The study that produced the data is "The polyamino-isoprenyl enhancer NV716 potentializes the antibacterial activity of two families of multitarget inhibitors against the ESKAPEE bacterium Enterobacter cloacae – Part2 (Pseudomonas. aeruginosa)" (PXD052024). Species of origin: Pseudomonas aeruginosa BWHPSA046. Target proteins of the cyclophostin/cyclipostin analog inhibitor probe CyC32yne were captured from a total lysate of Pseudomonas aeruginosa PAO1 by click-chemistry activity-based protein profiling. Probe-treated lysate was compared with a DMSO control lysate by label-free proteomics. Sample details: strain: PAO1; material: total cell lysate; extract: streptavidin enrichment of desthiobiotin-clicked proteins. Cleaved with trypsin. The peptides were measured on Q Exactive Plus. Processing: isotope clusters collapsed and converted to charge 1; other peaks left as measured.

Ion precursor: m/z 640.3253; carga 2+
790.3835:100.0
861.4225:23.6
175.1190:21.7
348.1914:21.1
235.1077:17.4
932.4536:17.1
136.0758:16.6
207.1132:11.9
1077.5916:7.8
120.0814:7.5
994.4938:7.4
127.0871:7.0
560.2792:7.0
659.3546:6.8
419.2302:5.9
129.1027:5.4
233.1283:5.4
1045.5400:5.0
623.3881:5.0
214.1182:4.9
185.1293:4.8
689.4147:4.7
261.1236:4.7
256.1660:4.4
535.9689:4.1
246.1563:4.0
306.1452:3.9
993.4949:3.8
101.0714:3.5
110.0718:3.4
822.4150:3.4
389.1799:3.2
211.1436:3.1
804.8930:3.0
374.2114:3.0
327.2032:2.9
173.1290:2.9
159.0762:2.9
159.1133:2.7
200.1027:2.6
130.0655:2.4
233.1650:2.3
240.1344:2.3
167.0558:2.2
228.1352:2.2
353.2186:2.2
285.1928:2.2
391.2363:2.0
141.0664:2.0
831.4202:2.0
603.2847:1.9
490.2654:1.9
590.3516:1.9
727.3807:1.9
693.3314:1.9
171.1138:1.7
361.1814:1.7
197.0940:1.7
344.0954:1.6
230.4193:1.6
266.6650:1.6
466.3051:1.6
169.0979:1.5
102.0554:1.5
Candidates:
* AYLAAPGGFAGER | near certain
PTMs: none; Chemical formula: C58H86N16O17; Matched intensity: 65%; Cleavages seen: 7 of 12; Order not fixed by the main ion series: A1-Y2, G7-A10, G11-E12
Labelled peaks:
  102.0554 imm E
  120.0814 imm F
  136.0758 imm Y
  169.0979 AP internal
  175.1190 y_1
  185.1293 LA internal
  207.1132 a_2
  235.1077 b_2
  240.1344 AAP internal
  256.1660 LAA internal
  348.1914 b_3
  353.2186 LAAP internal
  361.1814 y_3
  391.2363 a_4
  419.2302 b_4
  490.2654 b_5
  693.3314 y_7
  790.3835 y_8
  861.4225 y_9
  932.4536 y_10
  1045.5400 y_11